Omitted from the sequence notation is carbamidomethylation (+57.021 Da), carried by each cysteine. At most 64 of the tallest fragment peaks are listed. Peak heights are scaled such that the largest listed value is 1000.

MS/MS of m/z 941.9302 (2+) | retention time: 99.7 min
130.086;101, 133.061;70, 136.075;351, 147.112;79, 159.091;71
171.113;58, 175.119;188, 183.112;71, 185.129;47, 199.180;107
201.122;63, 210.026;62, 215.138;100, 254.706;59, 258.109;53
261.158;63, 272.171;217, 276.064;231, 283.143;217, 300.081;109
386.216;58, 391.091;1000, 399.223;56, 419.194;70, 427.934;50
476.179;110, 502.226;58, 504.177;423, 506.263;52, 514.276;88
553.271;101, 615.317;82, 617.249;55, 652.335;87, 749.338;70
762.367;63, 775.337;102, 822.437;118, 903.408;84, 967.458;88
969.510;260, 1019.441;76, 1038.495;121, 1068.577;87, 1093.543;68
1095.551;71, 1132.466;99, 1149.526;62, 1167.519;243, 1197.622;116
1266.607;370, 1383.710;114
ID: DCDLIVEAAFEDMQVK
Confidence: 99%
PTMs: only the fixed ones
Elemental formula: C80H127N19O29S2
Calculated monoisotopic mass: 1881.8489 Da
Error: -1.6 ppm
Bonds covered: 9 of 15
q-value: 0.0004
Assigned peaks: 130.09 y1-NH3, 147.11 y1, 276.06 b2, 391.09 b3, 419.19 EAAF internal, 476.18 a4, 504.18 b4, 617.25 b5, 749.34 y6, 967.46 y8, 1038.50 y9, 1149.53 y10-H2O, 1167.52 y10, 1266.61 y11

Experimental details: Conditions of this sample: organism: human gut metagenome; material: feces; clinical group: healthy; extract: protein fraction from sequential DNA/RNA/protein extraction, in-gel tryptic digest. Proteins were cut into peptides with trypsin. Instrument = Q Exactive HF.